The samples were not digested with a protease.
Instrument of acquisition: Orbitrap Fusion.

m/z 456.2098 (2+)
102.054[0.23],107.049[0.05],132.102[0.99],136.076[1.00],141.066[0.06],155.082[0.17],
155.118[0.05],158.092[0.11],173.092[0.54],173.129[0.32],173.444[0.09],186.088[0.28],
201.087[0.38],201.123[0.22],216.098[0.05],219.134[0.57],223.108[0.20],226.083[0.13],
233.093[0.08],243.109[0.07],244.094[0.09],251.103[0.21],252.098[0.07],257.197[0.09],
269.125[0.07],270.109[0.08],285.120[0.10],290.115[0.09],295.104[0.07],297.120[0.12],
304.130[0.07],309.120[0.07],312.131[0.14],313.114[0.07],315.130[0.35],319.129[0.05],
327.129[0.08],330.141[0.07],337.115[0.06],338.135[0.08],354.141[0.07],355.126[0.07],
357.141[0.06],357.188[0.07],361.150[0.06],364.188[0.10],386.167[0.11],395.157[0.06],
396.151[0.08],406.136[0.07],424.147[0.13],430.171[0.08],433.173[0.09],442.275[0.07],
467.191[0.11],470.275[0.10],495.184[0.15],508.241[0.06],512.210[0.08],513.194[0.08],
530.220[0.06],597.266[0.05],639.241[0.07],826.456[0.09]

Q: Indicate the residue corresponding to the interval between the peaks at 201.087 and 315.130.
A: A residue mass of 114.043, that of asparagine (N), matches the observed gap of 114.043.

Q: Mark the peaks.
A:
y1	132.102
y2	219.134
b2	201.087
b3	315.130
b4	386.167
b6	530.220
y2-H2O	201.123
y3-H2O	364.188
y5-H2O	508.241
b3-H2O	297.120
b6-H2O	512.210
b6-NH3	513.194
a2	173.092
internal NA-CO	158.092
internal NA	186.088
internal AGS	216.098
internal SY-CO	223.108
internal EN-H2O	226.083
internal SY-H2O	233.093
internal NAG	243.109
internal EN	244.094
internal SY	251.103
internal NAGS	330.141
internal SYS	338.135
internal GSYS	395.157
immonium E	102.054
immonium Y	136.076

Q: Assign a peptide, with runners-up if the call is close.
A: AENAGSYSL
Confidence: very strong

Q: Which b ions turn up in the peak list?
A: b2, b3, b4 and b6.

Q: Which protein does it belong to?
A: G/T mismatch-specific thymine DNA glycosylase (TDG, Q13569), residues 3 to 11.

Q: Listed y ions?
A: y1 and y2.